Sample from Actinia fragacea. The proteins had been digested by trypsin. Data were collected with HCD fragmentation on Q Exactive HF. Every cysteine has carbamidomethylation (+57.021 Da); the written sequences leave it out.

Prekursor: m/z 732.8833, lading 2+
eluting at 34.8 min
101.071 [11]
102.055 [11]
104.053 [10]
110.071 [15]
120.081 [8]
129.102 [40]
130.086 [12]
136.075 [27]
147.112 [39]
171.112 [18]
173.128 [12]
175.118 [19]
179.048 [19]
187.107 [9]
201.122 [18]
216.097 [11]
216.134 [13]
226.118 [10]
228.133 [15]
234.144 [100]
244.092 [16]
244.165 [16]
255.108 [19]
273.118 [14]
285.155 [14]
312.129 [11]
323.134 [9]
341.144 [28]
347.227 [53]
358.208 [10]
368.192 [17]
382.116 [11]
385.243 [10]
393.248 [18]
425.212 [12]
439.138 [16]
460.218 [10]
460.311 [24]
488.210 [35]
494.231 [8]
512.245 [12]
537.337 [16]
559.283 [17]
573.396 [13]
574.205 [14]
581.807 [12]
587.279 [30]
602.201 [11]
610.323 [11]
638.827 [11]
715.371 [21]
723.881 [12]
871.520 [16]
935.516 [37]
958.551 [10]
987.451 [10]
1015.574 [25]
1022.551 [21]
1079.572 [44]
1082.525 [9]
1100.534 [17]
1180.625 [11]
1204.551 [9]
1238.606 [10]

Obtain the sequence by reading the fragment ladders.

Neutral precursor mass: 1463.752 Da, from m/z 732.8833 at charge 2+.

Take water plus a proton (19.018) as the start and read the y series from the C-terminus:
y1 147.112: +128.094 = K
y2 234.144: +87.032 = S
y3 347.227: +113.083 = L/I
y4 460.311: +113.084 = L/I
y5 573.396: +113.085 = L/I
y? 935.516: +362.120 = a gap (residues unknown)
y? 1022.551: +87.035 = S
y? 1079.572: +57.021 = G
y? 1180.625: +101.053 = T
From the end of the y ladder to the whole peptide (MH+): 284.13 = a gap that fits F + H (order open)

The b ladder begins at 1.007 (a proton) and is read from the N-terminus:
b2 171.112: +170.105 = a gap that fits A + V, or G + L/I (order open)
b3 228.133: +57.021 = G
b4 285.155: +57.022 = G
b? 587.279: +302.124 = a gap (residues unknown)

Given the precursor mass, the b ion at 587.279 and the y ion at 935.516 break bonds that are 57.03 apart: G
Given the precursor mass, the b ion at 587.279 and the y ion at 573.396 break bonds that are 305.09 apart: a gap (residues unknown)

Reading, N- to C-terminus: <gap 170.105>GGTGSG<gap 305.09>LLLSK (unresolved stretches are given as masses). L is written for L/I.

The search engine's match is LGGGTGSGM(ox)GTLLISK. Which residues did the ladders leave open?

LG weighs 170.106, for the gap of 170.105.
M(ox)GT weighs 305.105, for the gap of 305.09.
Whole peptide: calculated 1463.765 Da, measured 1463.752.

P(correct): 0.90
Ions assigned: [(104.053, "imm M"), (129.102, "y(1)-H2O"), (130.086, "y(1)-NH3"), (147.112, "y(1)"), (171.112, "b(2)"), (173.128, "int. IS-CO"), (201.122, "int. IS"), (216.097, "int. GGT"), (216.134, "y(2)-H2O"), (228.133, "b(3)"), (234.144, "y(2)"), (273.118, "int. GGGT"), (285.155, "b(4)"), (347.227, "y(3)"), (368.192, "b(5)-H2O"), (385.243, "int. GTLL"), (425.212, "b(6)-H2O"), (460.311, "y(4)"), (512.245, "b(7)-H2O"), (559.283, "a(8)"), (573.396, "y(5)"), (581.807, "y(12)-H2O++"), (587.279, "b(8)"), (610.323, "y(13)-H2O++"), (638.827, "y(14)-H2O++"), (723.881, "prec-H2O++"), (871.520, "y(9)-CH4SO"), (935.516, "y(9)"), (958.551, "y(10)-CH4SO"), (987.451, "b(12)-H2O"), (1015.574, "y(11)-CH4SO"), (1022.551, "y(10)"), (1079.572, "y(11)"), (1100.534, "b(13)-H2O"), (1180.625, "y(12)")]